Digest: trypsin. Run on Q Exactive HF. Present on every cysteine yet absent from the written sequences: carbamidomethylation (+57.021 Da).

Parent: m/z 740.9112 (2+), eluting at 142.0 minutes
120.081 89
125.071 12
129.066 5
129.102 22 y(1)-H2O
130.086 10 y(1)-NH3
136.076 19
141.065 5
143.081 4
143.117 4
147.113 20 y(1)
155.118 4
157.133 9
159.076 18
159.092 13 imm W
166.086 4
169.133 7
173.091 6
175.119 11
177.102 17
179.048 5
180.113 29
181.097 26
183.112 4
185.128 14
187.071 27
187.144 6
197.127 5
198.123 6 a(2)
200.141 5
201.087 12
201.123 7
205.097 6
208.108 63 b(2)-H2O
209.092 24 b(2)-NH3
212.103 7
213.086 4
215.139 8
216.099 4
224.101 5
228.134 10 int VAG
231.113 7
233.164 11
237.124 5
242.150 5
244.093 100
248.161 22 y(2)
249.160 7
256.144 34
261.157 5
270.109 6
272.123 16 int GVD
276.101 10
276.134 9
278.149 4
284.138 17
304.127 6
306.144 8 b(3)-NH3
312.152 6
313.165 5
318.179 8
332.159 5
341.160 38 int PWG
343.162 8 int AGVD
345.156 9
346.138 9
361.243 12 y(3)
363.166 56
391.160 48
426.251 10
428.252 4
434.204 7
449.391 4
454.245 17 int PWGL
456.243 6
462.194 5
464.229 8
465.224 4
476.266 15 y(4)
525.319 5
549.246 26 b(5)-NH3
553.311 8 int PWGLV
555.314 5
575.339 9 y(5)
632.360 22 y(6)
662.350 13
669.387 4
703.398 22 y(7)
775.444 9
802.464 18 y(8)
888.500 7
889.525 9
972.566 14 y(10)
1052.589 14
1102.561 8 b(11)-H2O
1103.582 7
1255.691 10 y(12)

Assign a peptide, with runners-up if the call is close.
1. QPPWGLVAGVDLTK	secure

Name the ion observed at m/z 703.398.
What appears at m/z 703.398 is y(7), namely the last 7 residues (AGVDLTK), charge 1+.